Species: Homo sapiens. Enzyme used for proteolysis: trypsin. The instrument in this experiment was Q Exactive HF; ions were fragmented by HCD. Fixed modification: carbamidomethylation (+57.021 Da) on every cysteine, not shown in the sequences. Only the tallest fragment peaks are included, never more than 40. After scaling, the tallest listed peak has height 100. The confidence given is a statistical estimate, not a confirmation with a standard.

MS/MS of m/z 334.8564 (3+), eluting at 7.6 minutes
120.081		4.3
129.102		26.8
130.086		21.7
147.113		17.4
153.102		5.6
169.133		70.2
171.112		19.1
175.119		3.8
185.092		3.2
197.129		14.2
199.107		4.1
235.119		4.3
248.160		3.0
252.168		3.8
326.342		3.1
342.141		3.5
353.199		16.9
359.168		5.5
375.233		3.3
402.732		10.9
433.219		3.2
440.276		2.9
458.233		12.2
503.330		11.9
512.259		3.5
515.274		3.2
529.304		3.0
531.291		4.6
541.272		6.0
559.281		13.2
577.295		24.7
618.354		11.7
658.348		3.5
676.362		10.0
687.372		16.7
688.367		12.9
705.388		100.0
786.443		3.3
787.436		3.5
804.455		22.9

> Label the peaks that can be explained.
m/z 147.113: y1 +K
m/z 248.160: y2 +T
m/z 503.330: y4 +RV
m/z 252.168: y4++
m/z 618.354: y5 +D
m/z 705.388: y6 +S
m/z 353.199: y6++
m/z 804.455: y7 +V
m/z 402.732: y7++
m/z 199.107: b2 +TP
m/z 129.102: y1-H2O
m/z 130.086: y1-NH3
m/z 687.372: y6-H2O
m/z 688.367: y6-NH3
m/z 786.443: y7-H2O
m/z 787.436: y7-NH3
m/z 171.112: a2
m/z 169.133: int(PV-CO)
m/z 197.129: int(PV)
m/z 359.168: int(SDR)
m/z 458.233: int(VSDR)

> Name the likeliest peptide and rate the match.
TPVSDRVTK
How sure: near certain

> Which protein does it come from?
Albumin (ALB, P02768), residues 491 to 499.

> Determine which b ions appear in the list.
b2.